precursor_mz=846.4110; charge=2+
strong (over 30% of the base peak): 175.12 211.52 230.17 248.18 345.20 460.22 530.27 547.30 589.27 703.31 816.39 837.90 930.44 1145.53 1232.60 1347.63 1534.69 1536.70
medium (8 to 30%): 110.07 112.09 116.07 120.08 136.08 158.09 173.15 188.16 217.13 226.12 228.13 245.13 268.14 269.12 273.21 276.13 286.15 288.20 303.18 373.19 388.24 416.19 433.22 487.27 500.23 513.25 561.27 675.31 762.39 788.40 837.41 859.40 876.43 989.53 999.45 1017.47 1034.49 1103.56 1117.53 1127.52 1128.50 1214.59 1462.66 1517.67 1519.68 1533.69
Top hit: [TMT6plex]-DDENINSQPFQR (99%)
Error: -2.3 ppm
Bond coverage: 10 of 11
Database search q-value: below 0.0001
Neutral mass: 1690.807 Da
Assignments:
112.09,Imm-R-NH3
120.08,Imm-F
158.09,y1-NH3
175.12,y1
217.13,int PF-CO
226.12,int QP
228.13,int NI
230.17,cleaved tag
245.13,int PF
276.13,int FQ
286.15,y2-NH3
303.18,y2
345.20,b1
373.19,y6-NH3++
433.22,y3-NH3
460.22,b2
530.27,y4-NH3
547.30,y4
561.27,a3
589.27,b3
675.31,a4
703.31,b4
762.39,y6
788.40,a5
816.39,b5
837.41,precursor-H2O++
837.90,precursor-NH3++
859.40,y7-NH3
876.43,y7
930.44,b6
999.45,b7-H2O
1017.47,b7
1103.56,y9
1117.53,a8
1127.52,b8-H2O
1128.50,b8-NH3
1145.53,b8
1214.59,y10-H2O
1232.60,y10
1347.63,y11

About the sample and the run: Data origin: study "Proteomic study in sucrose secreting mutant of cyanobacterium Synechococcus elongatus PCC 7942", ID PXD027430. Taxonomy: Synechococcus elongatus PCC 7942 = FACHB-805. Experimental condition: strain: PCC 7942. Protease for the digest: trypsin. Spectrometer: Q Exactive HF.